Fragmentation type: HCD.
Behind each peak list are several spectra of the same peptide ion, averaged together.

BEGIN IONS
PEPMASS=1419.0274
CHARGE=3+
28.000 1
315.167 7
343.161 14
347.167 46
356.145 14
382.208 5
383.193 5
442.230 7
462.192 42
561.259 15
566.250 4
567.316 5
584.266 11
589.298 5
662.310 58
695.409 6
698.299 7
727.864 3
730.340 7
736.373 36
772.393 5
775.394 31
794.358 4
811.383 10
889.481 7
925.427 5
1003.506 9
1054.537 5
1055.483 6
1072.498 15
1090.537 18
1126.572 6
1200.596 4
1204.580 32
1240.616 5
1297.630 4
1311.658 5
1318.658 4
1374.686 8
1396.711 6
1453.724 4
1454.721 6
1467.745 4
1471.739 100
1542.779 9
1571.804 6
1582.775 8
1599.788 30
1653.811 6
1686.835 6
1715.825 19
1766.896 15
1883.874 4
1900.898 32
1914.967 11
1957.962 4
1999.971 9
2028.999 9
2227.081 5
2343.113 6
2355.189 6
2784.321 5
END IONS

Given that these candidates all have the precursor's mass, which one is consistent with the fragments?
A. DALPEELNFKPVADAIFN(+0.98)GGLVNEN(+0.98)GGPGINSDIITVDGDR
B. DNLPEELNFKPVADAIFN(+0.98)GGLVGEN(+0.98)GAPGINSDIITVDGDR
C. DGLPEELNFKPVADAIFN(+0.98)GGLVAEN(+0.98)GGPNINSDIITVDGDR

DNLPEELNFKPVADAIFN(+0.98)GGLVGEN(+0.98)GAPGINSDIITVDGDR (B). A count of matched b and y ions gives 12 for A, 30 for B and 13 for C.

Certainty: 0.99
Matched peaks:
mz,ion
315.167,a3+
343.161,b3+
347.167,y3+
356.145,internal PEE
382.208,internal PGIN
383.193,internal PVAD
462.192,y4+
561.259,y5+
567.316,internal PVADAI
584.266,internal PGINSD
662.310,y6+
698.299,b6+
727.864,y14-NH3++
730.340,internal PEELNF
736.373,y14++
775.394,y7+
794.358,b7-NH3+
811.383,b7+
925.427,b8+
1003.506,y9+
1072.498,b9+
1090.537,y10+
1200.596,b10+
1204.580,y11+
1374.686,y13+
1396.711,b12+
1453.724,y14-H2O+
1454.721,y14-NH3+
1467.745,b13+
1471.739,y14+
1542.779,y15+
1582.775,b14+
1599.788,y16+
1653.811,b15+
1766.896,b16+
1883.874,y19-NH3+
1900.898,y19+
1999.971,y20+
2028.999,b18+
2227.081,y23+
2355.189,b22+
2784.321,b27+